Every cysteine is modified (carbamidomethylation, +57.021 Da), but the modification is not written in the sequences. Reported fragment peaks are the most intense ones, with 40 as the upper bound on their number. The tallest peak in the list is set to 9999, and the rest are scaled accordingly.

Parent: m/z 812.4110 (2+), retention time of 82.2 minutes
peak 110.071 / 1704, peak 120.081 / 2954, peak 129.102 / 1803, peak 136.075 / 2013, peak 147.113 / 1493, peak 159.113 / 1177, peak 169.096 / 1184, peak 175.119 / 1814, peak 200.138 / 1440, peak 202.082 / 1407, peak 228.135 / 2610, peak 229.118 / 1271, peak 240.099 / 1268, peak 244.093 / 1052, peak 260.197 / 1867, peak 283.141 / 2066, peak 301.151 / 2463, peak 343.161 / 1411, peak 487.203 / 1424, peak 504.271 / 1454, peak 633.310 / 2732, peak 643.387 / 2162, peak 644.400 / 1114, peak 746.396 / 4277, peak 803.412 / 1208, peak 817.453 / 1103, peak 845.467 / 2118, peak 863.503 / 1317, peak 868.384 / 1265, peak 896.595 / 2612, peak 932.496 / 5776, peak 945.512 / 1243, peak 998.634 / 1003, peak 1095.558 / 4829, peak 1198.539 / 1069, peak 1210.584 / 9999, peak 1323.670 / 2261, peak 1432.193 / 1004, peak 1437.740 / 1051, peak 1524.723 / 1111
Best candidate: VSNLDYSVLEEDLK (prob. 99%)
PTMs: none | Chemical formula: C71H114N16O27 | Calculated monoisotopic mass: 1622.8039 Da | Error: +2.2 ppm | Intensity explained: 70% | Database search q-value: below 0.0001 | Taxon: Toxoplasma gondii
Peak identities: 129.10: y1-H2O, 136.08: immonium Y, 147.11: y1, 159.11: a2, 169.10: b2-H2O, 200.14: NL-CO internal, 202.08: SN internal, 228.14: NL internal, 229.12: LD internal, 260.20: y2, 283.14: b3-H2O, 301.15: b3, 343.16: NLD internal, 487.20: LEED internal, 504.27: y4, 633.31: y5, 746.40: y6, 803.41: parent-H2O²⁺, 845.47: y7, 932.50: y8, 1095.56: y9, 1210.58: y10, 1323.67: y11

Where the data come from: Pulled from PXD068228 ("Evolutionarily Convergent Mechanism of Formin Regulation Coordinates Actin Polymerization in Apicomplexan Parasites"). This one is from Toxoplasma gondii ME49. Recorded for this sample: strain: ME49; extract: in-gel tryptic digest. Digestion was done with trypsin. The instrument in this experiment was Orbitrap Eclipse.